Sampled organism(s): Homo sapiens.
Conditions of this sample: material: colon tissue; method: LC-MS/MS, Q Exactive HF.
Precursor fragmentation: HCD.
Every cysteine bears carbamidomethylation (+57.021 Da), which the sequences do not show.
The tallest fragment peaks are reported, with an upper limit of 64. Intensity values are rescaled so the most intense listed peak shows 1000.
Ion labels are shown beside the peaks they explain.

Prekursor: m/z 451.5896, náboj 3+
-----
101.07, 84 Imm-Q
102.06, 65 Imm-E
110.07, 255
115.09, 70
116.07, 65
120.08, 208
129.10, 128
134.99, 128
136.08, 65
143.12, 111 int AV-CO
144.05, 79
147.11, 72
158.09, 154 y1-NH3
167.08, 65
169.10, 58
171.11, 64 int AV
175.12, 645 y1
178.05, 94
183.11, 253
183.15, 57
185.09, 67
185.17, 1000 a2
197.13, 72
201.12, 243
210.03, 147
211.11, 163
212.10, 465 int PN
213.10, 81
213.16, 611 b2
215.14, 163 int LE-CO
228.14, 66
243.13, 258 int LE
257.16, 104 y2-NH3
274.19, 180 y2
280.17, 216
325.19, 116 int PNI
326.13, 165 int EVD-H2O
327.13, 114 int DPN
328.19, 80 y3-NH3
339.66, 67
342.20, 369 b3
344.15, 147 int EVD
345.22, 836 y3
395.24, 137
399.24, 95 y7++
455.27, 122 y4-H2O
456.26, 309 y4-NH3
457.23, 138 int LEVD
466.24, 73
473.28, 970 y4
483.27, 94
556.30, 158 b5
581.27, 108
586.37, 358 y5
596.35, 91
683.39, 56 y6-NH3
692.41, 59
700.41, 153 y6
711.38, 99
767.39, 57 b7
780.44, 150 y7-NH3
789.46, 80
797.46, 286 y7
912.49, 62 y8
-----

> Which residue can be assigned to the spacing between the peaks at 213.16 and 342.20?
Difference 129.04, in line with glutamate (E) (residue mass 129.04).

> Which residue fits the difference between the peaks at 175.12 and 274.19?
The step is 99.07; valine (V) has residue mass 99.07 and matches it.

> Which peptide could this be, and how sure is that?
VLEVDPNIQAVR
Assignment confidence: near certain